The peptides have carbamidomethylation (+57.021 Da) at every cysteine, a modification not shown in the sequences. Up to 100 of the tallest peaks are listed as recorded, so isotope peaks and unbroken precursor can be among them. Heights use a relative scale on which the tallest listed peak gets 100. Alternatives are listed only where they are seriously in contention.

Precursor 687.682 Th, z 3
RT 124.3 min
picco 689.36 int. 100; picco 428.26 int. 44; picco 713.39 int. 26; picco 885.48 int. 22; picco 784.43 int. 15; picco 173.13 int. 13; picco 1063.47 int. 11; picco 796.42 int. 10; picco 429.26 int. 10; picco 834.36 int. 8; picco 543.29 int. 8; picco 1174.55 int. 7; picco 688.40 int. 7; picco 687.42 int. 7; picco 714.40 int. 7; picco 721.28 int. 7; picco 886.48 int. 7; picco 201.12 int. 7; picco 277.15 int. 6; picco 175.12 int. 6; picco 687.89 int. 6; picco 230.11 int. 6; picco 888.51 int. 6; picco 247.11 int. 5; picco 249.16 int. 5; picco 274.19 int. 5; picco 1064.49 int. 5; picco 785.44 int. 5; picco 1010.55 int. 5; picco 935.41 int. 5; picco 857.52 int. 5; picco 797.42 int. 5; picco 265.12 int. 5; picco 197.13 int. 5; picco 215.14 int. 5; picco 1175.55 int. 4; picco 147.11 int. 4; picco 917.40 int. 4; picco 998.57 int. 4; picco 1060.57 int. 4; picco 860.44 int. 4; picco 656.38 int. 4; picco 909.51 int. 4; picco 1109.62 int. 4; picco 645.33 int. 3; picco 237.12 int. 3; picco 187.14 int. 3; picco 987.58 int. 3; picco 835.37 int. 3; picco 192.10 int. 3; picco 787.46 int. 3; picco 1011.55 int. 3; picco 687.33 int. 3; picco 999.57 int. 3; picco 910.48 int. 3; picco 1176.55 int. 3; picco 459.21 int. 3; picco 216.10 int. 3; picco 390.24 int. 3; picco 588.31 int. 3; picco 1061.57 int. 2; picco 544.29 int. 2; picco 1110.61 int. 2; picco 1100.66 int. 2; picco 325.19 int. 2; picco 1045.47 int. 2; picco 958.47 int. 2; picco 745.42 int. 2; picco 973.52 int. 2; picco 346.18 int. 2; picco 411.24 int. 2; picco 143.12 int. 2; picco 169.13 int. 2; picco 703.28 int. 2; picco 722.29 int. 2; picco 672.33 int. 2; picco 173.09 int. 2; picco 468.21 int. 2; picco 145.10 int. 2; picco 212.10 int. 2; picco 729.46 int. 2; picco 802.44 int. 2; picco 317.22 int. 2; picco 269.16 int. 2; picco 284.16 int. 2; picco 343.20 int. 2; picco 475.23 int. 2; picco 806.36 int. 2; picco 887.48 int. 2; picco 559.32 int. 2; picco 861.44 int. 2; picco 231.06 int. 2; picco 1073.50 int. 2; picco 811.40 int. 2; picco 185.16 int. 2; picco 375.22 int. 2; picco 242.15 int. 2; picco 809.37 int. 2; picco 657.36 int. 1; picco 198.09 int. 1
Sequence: unassigned
Neutral mass: 2060.024 Da

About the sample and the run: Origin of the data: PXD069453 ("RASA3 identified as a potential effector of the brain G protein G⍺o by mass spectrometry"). Sample organism: Mus musculus. Sample conditions: material: whole brain lysate immunoprecipitate; treatment: anti-Gαo IP, GDP; dose: 100 µM nucleotide; extract: gel plug in-gel tryptic digest. Enzyme: trypsin. Spectra from Q Exactive Plus, fragmentation method HCD.